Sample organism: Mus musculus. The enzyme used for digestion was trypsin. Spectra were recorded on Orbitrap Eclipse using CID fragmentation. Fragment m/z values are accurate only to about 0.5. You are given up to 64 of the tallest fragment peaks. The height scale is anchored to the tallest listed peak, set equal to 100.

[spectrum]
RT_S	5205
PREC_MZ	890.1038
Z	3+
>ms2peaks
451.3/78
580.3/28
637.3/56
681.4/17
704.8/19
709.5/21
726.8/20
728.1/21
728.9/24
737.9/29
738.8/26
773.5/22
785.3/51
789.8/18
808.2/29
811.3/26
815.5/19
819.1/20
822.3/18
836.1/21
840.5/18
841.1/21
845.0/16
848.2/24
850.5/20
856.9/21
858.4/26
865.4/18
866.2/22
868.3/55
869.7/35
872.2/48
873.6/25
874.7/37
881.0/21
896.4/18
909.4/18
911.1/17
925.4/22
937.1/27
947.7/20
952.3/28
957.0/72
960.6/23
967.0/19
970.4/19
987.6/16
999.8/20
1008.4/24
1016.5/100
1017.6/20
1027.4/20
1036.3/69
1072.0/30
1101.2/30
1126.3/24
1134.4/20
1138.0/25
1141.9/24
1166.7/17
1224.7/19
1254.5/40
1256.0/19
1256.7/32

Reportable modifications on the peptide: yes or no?
Yes, as follows: a TMTpro tag on the N-terminus and a TMTpro tag on K18.

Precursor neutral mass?
2667.290 Da, found by subtracting 1.00728 from the m/z and multiplying the difference by 3.

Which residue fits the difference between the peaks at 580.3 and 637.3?
A difference of 57.0 is observed; it matches glycine (G), residue mass 57.0.

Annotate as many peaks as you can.
451.3: y1+ +K(+304.21); 580.3: y2+ +E; 637.3: y3+ +G; 869.7: y5+ +MT; 970.4: y6+ +T; 937.1: y14++; 987.6: y15++ +T; 909.4: b5+; 1224.7: b8+ +GEE; 728.9: b10++ +CE; 785.3: b11++ +L; 1016.5: b15++; 957.0: b14-H2O++; 1036.3: b16-H2O++

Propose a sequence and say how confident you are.
(+304.21)-NEFTLGEECELETMTGEK(+304.21) (prob. 99%)

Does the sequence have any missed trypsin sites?
None present.

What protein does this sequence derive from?
Fatty acid-binding protein, liver (Fabp1, P12710), residues 61 to 78.